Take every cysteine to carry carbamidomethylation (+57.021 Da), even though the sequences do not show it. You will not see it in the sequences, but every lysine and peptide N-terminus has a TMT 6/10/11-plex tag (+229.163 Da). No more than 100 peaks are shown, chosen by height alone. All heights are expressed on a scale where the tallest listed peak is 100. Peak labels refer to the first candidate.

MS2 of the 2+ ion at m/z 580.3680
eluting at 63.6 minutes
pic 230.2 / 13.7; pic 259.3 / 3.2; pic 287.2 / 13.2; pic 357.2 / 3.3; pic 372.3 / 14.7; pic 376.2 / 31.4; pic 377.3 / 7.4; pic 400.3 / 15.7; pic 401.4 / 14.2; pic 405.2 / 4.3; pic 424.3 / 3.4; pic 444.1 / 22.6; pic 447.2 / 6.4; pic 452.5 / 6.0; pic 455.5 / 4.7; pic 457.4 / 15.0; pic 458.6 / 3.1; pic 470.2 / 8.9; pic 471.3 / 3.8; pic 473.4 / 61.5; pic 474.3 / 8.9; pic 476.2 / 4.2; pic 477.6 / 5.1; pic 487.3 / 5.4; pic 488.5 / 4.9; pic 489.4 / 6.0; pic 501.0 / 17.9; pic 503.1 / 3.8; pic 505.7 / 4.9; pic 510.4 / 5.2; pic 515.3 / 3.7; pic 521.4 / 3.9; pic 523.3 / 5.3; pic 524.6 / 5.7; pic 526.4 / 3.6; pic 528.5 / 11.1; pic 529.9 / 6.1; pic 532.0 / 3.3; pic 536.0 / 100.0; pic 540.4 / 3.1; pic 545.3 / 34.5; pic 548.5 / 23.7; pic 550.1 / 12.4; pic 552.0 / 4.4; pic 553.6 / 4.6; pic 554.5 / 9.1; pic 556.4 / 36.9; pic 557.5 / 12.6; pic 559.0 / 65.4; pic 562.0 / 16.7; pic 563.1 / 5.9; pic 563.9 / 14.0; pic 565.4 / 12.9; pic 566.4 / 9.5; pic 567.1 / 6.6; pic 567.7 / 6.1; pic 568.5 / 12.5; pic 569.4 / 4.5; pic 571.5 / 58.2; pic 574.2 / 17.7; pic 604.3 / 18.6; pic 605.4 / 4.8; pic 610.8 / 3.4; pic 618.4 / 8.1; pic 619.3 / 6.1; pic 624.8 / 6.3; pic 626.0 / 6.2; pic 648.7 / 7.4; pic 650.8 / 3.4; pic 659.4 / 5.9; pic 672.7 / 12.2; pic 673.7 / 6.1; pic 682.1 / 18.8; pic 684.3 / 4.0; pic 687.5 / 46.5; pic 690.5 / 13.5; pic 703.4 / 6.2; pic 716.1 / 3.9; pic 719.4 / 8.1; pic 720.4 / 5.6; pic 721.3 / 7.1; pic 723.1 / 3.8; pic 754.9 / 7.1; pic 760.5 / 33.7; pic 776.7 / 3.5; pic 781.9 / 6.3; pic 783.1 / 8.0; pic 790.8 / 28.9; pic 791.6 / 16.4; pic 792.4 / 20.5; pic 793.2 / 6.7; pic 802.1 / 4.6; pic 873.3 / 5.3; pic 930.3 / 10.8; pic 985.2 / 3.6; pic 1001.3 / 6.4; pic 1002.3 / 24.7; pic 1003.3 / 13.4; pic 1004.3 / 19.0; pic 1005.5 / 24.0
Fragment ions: y1 at 376.2; y2 at 473.4; y3 at 604.3; y4 at 703.4; y5 at 760.5; b1 at 287.2; b2 at 400.3; b3 at 457.4; b4 at 556.4; b5 at 687.5; a1 at 259.3; a2 at 372.3; prec-H2O^2 at 571.5; y1 13C at 377.3; b3 13C at 458.6; y2 13C at 474.3; b4 13C at 557.5; y3 13C at 605.4
Candidate: GIGVMPK
Estimated probability: 0.80
Alternatives: GLGVMPK [0.20]
Leucine and isoleucine cannot be told apart here.
Neutral mass: 1158.721 Da

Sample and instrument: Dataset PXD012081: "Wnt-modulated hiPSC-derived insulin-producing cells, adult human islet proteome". Source organism: Homo sapiens. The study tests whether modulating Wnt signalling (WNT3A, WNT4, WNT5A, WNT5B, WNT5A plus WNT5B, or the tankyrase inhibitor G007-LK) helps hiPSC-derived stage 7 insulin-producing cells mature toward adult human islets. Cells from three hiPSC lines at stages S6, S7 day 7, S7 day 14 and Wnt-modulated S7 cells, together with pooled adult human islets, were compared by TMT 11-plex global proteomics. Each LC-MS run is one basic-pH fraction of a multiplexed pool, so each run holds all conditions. The sample: run type: fraction series; material: hiPSC-derived pancreatic endocrine cells and adult pancreatic islets (mixed in TMT pool); extract: basic pH reversed-phase peptide fraction. Digest: trypsin. Fragment spectra were generated by CID and measured on Orbitrap Fusion. MS2 resolution: low (0.5 m/z tolerance).